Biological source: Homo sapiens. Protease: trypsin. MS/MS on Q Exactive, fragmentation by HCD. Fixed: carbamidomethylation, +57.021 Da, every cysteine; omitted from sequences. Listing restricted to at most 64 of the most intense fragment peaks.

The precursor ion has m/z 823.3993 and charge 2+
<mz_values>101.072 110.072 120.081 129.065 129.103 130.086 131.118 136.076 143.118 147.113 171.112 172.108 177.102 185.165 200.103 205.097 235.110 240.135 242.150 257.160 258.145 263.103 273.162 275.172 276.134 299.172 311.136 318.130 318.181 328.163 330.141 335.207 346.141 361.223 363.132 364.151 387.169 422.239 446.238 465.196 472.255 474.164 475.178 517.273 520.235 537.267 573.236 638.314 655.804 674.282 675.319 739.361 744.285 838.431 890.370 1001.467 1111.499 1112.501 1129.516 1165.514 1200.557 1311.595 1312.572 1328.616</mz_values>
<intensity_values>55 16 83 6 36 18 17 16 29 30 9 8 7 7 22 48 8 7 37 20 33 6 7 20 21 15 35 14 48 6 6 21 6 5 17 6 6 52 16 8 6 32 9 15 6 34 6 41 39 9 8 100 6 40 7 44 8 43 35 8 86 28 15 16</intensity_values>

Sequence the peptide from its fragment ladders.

Charge 2+ and m/z 823.3993 put the neutral mass of the precursor at 1644.784 Da.

y ladder from the C-terminus, baseline water + proton = 19.018:
y1 147.113: +128.095 = K
y2 275.172: +128.059 = Q
y3 422.239: +147.067 = F
y4 537.267: +115.028 = D
y5 638.314: +101.047 = T
y6 739.361: +101.047 = T
y7 838.431: +99.070 = V
y8 1001.467: +163.036 = M(+31.99)
y9 1129.516: +128.049 = Q
y10 1200.557: +71.041 = A
y11 1328.616: +128.059 = Q
MH+ - last y ion: 317.18 = residues not identified by this step

b ladder (N-terminus first), start = proton (1.007):
b2 205.097: +204.090 = a gap consistent with F + G
b3 318.181: +113.084 = L/I
b4 446.238: +128.057 = Q
b5 517.273: +71.035 = A

That gives (204.090 Da)LQAQM[Dioxidation]VTTDFQK; these steps do not settle the rest. L = Leu or Ile.

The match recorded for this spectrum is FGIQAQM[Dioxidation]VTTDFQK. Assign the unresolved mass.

Gap 204.090 -> FG (204.090)
The peptide's calculated mass is 1644.782 Da.

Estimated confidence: high
Assignments: 101.07 imm(Q); 120.08 imm(F); 129.10 y(1)-H2O; 130.09 y(1)-NH3; 143.12 int(GI-CO); 147.11 y(1); 171.11 int(GI); 172.11 int(QA-CO); 177.10 a(2); 200.10 int(QA); 205.10 b(2); 235.11 int(DF-CO); 242.15 int(IQ); 257.16 y(2)-H2O; 258.15 y(2)-NH3; 263.10 int(DF); 275.17 y(2); 276.13 int(FQ); 299.17 int(GIQ); 318.13 int(TTD); 318.18 b(3); 328.16 int(QAQ); 346.14 int(M[Dioxidation]VT-H2O); 363.13 int(AQM[Dioxidation]); 364.15 int(M[Dioxidation]VT); 422.24 y(3); 446.24 b(4); 465.20 int(TTDF); 517.27 b(5); 520.24 y(4)-NH3; 537.27 y(4); 638.31 y(5); 655.80 y(11)-H2O++; 739.36 y(6); 838.43 y(7); 1001.47 y(8); 1111.50 y(9)-H2O; 1112.50 y(9)-NH3; 1129.52 y(9); 1200.56 y(10); 1311.60 y(11)-NH3; 1328.62 y(11)